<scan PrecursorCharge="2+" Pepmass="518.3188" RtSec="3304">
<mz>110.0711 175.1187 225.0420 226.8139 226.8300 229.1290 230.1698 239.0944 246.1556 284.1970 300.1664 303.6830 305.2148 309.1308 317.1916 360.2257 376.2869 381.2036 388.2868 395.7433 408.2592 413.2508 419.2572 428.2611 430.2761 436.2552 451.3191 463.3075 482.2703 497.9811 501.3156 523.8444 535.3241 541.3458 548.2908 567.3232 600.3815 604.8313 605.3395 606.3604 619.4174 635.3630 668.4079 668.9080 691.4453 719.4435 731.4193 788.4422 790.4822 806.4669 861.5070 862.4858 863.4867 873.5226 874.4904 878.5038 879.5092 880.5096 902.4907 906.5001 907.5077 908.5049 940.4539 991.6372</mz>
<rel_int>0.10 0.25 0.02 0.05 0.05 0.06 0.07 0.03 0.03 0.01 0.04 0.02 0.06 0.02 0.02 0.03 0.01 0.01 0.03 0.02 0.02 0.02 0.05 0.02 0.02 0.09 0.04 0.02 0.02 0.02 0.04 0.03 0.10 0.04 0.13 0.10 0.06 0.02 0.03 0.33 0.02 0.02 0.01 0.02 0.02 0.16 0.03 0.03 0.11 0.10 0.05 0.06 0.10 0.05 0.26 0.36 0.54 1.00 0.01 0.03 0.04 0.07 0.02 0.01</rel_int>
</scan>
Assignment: [TMTpro]-MVALAAR
Confidence: confident, 99%
Not ruled out: none in contention
Precursor error: -0.1 ppm
Explained intensity: 29%
Cleavages seen: 6 of 6
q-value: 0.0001
Measured neutral mass: 1034.623 Da
Order not shown by the fragments: none
Identified fragments: y1 (175.12), y2-NH3 (229.13), y2 (246.16), internal VAL (284.20), y3-NH3 (300.17), cleaved tag (305.21), y3 (317.19), a1 (408.26), y4-NH3 (413.25), y4 (430.28), b1 (436.26), y5 (501.32), b2 (535.32), y6 (600.38), b3 (606.36), a4 (691.45), b4 (719.44), b5 (790.48), b6 (861.51)

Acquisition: Digestion of the proteins employed trypsin. The peptides were measured on Orbitrap Fusion Lumos.